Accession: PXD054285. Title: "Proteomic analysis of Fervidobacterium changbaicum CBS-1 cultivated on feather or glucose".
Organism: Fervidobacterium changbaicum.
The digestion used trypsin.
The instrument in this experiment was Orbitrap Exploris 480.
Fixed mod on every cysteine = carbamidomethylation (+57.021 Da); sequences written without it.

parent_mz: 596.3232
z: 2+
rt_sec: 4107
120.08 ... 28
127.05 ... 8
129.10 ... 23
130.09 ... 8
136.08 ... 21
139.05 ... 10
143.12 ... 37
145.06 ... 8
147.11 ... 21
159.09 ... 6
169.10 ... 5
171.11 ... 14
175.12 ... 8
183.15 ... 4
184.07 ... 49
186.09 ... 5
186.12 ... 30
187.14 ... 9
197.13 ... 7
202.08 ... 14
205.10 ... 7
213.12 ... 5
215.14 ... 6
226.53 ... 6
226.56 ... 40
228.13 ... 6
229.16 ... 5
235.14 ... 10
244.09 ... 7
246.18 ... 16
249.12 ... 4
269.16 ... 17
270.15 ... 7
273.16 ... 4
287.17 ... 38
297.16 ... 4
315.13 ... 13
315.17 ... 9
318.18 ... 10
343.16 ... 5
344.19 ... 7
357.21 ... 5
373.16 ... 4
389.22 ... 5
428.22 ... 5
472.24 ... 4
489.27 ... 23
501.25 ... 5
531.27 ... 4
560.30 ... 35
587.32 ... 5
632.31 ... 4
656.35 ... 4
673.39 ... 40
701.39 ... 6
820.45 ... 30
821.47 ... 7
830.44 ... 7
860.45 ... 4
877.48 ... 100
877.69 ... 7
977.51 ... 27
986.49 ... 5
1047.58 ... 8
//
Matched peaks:
147.11: y1 +K
246.18: y2 +V
489.27: y4 +NE
560.30: y5 +A
673.39: y6 +L
820.45: y7 +F
877.48: y8 +G
1047.58: y10 +GL
145.06: b2 +GS
202.08: b3 +G
315.17: b4 +L
129.10: y1-H2O
130.09: y1-NH3
229.16: y2-NH3
357.21: y3-H2O
472.24: y4-NH3
860.45: y8-NH3
127.05: b2-H2O
184.07: b3-H2O
297.16: b4-H2O
501.25: b6-H2O
287.17: a4
587.32: p-H2O++
143.12: internal-GL-CO
171.11: internal-GL
186.09: internal-AN
205.10: internal-GF
228.13: internal-GLG
244.09: internal-NE
315.13: internal-ANE
318.18: internal-LGF
389.22: internal-GFLA
428.22: internal-LANE
120.08: imm F
Possible sequences:
- GSGLGFLANEVK, 0.99
Calculated mass: 1190.6295 Da; Error: +1.9 ppm; Intensity explained: 67%; Bond coverage: 9 of 11; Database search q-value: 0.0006; Observed mass: 1190.632 Da; Residues the ladder does not order: G1-S2, N9-E10